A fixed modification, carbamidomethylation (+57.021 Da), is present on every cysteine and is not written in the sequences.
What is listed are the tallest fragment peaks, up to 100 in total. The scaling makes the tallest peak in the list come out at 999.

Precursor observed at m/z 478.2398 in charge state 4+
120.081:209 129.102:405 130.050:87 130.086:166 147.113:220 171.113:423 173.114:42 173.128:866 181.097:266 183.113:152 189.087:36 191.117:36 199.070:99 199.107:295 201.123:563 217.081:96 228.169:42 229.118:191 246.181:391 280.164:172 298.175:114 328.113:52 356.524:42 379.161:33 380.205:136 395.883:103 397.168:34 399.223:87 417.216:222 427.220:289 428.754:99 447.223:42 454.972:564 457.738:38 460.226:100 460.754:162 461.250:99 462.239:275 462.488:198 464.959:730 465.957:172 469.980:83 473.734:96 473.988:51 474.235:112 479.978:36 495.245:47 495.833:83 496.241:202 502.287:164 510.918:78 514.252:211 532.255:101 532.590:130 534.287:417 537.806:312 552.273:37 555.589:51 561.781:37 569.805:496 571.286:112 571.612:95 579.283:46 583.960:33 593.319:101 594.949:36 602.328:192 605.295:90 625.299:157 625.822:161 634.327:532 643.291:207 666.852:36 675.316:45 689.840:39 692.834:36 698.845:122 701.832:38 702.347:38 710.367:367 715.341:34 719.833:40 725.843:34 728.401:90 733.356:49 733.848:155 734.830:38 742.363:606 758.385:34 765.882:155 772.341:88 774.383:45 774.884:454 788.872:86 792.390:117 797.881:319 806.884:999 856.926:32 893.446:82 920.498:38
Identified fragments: y1 at 147.113, y2 at 246.181, y7 at 920.498, y7++ at 460.754, y8++ at 534.287, y8+++ at 356.524, y9++ at 569.805, y9+++ at 380.205, y10++ at 634.327, y11++ at 698.845, y12++ at 742.363, y12+++ at 495.245, y13++ at 806.884, y14+++ at 571.286, b2 at 199.107, b3 at 298.175, b4 at 427.220, b5 at 514.252, b6 at 643.291, b7 at 772.341, b14+++ at 555.589, y1-H2O at 129.102, y1-NH3 at 130.086, y2-H2O at 228.169, y6-CH4SO at 728.401, y6-H2O at 774.383, y7-CH4SO++ at 428.754, y8-CH4SO++ at 502.287, y9-CH4SO++ at 537.806, y10-CH4SO++ at 602.328, y10-NH3++ at 625.822, y11-CH4SO++ at 666.852, y11-H2O++ at 689.840, y12-CH4SO++ at 710.367, y12-H2O++ at 733.356, y12-NH3++ at 733.848, y13-CH4SO++ at 774.884, y13-H2O++ at 797.881, b2-H2O at 181.097, b3-H2O at 280.164, b5-H2O at 496.241, a2 at 171.113, a4 at 399.223, p-CH4SO++++ at 462.239, p-H2O++++ at 473.734, p-NH3++++ at 473.988, int. TV-CO at 173.128, int. TV-H2O at 183.113, int. ES-CO at 189.087, int. ES-H2O at 199.070, int. TV at 201.123, int. ES at 217.081, int. VE at 229.118, int. AFKN at 461.250, int. RM[Oxidation]EV at 532.255, immonium F at 120.081, p-CH4SO++++ isotope at 462.488, p-NH3++++ isotope at 474.235
Interpretation: PTVESEEAFKNRM[Oxidation]EVK
Posterior probability: 99%
Modified residues: oxidation on M13
Elemental formula: C81H132N22O29S
Calculated monoisotopic mass: 1908.9251 Da
Precursor error: +2.6 ppm
Matched intensity: 76%
Order taken from the database: P1-T2, K10-E14

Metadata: The sample was obtained from Homo sapiens. Precursors were fragmented using HCD.